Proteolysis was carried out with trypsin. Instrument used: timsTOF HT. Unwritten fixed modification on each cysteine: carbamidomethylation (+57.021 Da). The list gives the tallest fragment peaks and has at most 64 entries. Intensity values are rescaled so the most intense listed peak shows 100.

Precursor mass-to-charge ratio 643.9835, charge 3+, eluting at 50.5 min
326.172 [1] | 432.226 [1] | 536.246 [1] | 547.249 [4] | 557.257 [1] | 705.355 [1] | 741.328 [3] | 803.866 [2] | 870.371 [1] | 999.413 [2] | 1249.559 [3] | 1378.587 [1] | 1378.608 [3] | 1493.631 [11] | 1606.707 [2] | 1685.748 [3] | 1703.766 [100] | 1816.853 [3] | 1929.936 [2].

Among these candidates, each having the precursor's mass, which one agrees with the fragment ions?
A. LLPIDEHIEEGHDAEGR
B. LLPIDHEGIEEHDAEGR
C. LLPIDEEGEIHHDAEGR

A (LLPIDEHIEEGHDAEGR).

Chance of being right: 99%
Assigned peaks: [(326.172, "internal PID"), (432.226, "y4"), (536.246, "y14+++"), (547.249, "y5"), (705.355, "internal PIDEHI"), (741.328, "y7"), (803.866, "y14++"), (870.371, "y8"), (999.413, "y9"), (1249.559, "y11"), (1378.608, "y12"), (1493.631, "y13"), (1606.707, "y14"), (1685.748, "y15-H2O"), (1703.766, "y15"), (1816.853, "y16"), (1929.936, "parent")]